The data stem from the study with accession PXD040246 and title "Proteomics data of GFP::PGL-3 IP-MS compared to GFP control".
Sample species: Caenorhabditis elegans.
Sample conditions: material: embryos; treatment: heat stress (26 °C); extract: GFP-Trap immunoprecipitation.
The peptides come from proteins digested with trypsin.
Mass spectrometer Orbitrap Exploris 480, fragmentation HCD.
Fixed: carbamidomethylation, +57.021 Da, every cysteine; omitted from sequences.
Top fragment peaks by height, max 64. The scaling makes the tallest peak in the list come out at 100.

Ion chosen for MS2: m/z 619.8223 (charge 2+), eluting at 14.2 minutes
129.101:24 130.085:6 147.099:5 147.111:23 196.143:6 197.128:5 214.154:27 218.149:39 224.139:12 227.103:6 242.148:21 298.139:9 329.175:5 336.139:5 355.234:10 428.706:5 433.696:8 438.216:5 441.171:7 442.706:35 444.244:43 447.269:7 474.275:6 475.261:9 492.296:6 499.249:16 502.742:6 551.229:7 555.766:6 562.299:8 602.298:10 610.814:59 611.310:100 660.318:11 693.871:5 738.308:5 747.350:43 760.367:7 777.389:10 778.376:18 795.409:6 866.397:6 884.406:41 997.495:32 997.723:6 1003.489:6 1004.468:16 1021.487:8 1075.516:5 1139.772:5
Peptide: QLLHSSEPEAK
Probability: 99%
Modifications: none | Calculated mass: 1237.6303 Da | Mass error: -0.2 ppm | Explained intensity: 89% | Backbone bonds with an ion: 7 of 10 | Protein: Cell division cycle protein 73 (cdc-73, Q9N5U5) | Neutral mass: 1237.630 Da
Assigned peaks: precursor-NH3^2 (611.310), precursor-H2O^2 (610.814), y4 (444.244), y7 (747.350), y8 (884.406), y2 (218.149), y8^2 (442.706), y9 (997.495), a2 (214.154), y1-H2O (129.101), y1 (147.111), b2 (242.148), b7-NH3 (778.376), b9-NH3 (1004.468), y9^2 (499.249), b2-H2O (224.139), y6 (660.318), b7-H2O (777.389), b3 (355.234), b4-NH3 (475.261), internal PEA (298.139), y8-H2O^2 (433.696), b9 (1021.487), b5-NH3 (562.299), internal HSSE (441.171), b4 (492.296), b9-H2O (1003.489), b7 (795.409), b9-NH3^2 (502.742), y1-NH3 (130.085), internal EP (227.103), y8-H2O (866.397), b4-H2O (474.275), b10-NH3 (1075.516), b8-NH3^2 (438.216)